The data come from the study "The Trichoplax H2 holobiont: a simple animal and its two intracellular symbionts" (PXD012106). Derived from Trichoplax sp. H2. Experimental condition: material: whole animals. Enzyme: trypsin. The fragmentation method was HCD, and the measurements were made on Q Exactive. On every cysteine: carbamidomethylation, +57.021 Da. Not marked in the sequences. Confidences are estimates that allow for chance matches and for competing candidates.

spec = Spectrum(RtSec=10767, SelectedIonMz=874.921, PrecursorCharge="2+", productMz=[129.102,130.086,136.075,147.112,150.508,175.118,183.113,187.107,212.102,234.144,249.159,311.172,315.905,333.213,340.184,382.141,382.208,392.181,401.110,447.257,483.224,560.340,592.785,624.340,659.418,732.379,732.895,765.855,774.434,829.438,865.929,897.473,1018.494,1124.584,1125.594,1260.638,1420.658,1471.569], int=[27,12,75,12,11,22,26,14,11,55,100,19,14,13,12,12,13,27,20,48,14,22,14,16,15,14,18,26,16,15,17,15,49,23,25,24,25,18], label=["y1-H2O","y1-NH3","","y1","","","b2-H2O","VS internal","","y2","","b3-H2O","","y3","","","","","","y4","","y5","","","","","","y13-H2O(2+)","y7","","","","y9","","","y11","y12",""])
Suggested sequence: VTQCEIDEDVINVSK
Probability correct: 99%
Modified residues: only the fixed ones | Calculated mass: 1747.8298 Da | Matched intensity: 43% | Precursor neutral mass: 1747.827 Da | Order taken from the database: V1-Q3, E5-I6, D7-E8, D9-V10